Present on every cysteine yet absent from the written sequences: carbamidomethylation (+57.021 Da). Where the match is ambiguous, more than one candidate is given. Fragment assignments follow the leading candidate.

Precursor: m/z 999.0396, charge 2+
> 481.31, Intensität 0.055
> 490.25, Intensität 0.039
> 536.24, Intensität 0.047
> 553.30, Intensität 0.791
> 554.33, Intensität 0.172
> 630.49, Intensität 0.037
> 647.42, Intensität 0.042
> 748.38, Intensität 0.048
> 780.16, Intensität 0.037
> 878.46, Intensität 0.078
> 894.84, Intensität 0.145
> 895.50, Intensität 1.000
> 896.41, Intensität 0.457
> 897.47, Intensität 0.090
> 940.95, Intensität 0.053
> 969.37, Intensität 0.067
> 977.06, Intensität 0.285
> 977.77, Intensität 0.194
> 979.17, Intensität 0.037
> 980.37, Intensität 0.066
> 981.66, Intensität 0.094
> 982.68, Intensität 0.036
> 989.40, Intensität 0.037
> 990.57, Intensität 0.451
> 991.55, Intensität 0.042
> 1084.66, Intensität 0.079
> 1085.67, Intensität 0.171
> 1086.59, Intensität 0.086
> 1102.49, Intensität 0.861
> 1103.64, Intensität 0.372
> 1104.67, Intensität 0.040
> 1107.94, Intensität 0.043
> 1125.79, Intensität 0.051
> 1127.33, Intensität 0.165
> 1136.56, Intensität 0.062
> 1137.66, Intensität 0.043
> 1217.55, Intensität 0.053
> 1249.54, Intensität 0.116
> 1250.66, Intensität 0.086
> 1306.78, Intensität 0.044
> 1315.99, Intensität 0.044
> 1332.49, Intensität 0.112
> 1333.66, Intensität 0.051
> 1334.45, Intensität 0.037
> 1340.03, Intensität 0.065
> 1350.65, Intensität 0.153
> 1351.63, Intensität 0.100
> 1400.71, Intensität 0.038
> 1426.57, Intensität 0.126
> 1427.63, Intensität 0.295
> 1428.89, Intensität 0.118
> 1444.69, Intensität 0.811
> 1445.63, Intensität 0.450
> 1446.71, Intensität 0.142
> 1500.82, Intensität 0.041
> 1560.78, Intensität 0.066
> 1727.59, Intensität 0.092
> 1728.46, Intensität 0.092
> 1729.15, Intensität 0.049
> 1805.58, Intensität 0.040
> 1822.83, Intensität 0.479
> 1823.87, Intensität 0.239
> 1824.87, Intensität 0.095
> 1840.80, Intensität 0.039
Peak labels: 647.42 -> y5, 748.38 -> y6, 1102.49 -> y9, 1217.55 -> y10, 1444.69 -> y12, 1727.59 -> y15, 1840.80 -> y16, 553.30 -> b5, 895.50 -> b8, 1136.56 -> b10, 1249.54 -> b11, 1350.65 -> b12, 1560.78 -> b14, 1822.83 -> b16, 1084.66 -> y9-H2O, 1426.57 -> y12-H2O, 1427.63 -> y12-NH3, 536.24 -> b5-NH3, 878.46 -> b8-NH3, 1332.49 -> b12-H2O, 554.33 -> b5 13C, 896.41 -> b8 13C, 1103.64 -> y9 13C, 1137.66 -> b10 13C, 1250.66 -> b11 13C, 1351.63 -> b12 13C, 1445.63 -> y12 13C, 1728.46 -> y15 13C, 1823.87 -> b16 13C
Leading candidate: RIPADQVDQLLTPIFDR (90%)
PTMs: none | Error: -4.8 ppm | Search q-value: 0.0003 | Protein match: Pyruvate, phosphate dikinase (Amuc_1974, B2UNS1) | Protein's organism: Akkermansia muciniphila | Order not shown by the fragments: P3-D5, Q6-V7, Q9-L10, P13-I14, F15-D16

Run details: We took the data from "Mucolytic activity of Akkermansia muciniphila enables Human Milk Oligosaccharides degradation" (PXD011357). Biological source: Akkermansia muciniphila ATCC BAA-835. Recorded for this sample: strain: Muc T (ATCC BAA-835); material: cells; genotype: wild type; medium: basal medium with 0.5% purified mucin; time: 15 h. Proteins were digested with trypsin. The mass spectrometer used was LTQ Orbitrap, with CID as the fragmentation method. Fragment m/z values are accurate only to about 0.5.